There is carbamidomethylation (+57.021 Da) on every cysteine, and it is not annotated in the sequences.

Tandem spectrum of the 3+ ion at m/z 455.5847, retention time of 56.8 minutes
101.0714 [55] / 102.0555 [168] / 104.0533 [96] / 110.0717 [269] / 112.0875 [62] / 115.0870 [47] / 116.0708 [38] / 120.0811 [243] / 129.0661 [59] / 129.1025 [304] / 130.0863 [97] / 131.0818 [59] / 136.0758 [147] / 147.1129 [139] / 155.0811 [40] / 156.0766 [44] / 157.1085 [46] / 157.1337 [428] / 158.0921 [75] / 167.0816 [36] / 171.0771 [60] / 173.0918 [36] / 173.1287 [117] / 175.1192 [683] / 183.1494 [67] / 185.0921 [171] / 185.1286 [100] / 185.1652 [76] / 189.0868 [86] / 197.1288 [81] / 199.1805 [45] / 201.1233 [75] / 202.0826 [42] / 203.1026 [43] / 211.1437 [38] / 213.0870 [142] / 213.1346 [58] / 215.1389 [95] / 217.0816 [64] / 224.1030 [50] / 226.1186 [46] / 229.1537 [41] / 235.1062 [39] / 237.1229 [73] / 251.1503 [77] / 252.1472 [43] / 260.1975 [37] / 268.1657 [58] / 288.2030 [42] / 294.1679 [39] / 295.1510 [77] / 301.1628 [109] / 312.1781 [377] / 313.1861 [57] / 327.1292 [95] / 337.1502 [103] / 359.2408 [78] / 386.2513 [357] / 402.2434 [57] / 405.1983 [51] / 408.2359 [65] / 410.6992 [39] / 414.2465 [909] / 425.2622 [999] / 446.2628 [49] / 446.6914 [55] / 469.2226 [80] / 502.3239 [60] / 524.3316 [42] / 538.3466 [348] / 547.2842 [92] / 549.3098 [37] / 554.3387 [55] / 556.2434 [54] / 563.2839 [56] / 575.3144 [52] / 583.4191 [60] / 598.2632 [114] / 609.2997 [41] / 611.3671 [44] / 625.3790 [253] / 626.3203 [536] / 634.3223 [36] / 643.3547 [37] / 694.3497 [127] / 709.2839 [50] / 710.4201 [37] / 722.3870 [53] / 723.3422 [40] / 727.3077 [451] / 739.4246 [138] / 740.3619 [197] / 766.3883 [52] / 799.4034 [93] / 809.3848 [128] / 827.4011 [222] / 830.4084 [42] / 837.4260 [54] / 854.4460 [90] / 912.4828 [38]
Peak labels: 110.0717 imm(H), 112.0875 imm(R-NH3), 157.1085 y1-H2O, 158.0921 y1-NH3, 173.1287 internal SL-CO, 175.1192 y1, 183.1494 internal LP-CO, 185.0921 internal PD-CO, 201.1233 internal SL, 202.0826 internal NS, 211.1437 internal LP, 213.0870 internal PD, 213.1346 y3++, 251.1503 internal LH, 294.1679 y2-H2O, 295.1510 y2-NH3, 301.1628 b3, 312.1781 y2, 327.1292 internal PDN, 386.2513 a4, 405.1983 b8-H2O++, 408.2359 y3-NH3, 414.2465 b4, 425.2622 y3, 538.3466 y4, 609.2997 b6-NH3, 625.3790 y5, 626.3203 b6, 723.3422 b7-NH3, 739.4246 y6, 740.3619 b7, 799.4034 a8, 809.3848 b8-H2O, 827.4011 b8, 837.4260 y7-NH3, 854.4460 y7
Best candidate: RGSLPDNSILHR
Estimated probability: 0.99
Modifications: none
Formula: C57H97N21O18
Error: +0.2 ppm
Species: Mus musculus
Measured neutral mass: 1363.732 Da
Order taken from the database: R1-S3

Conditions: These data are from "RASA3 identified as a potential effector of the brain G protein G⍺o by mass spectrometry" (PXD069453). Organism(s): Mus musculus. The sample: material: whole brain lysate immunoprecipitate; treatment: control IgG IP; extract: gel plug in-gel tryptic digest. Proteolysis: trypsin. Spectra were recorded on Q Exactive Plus using HCD fragmentation.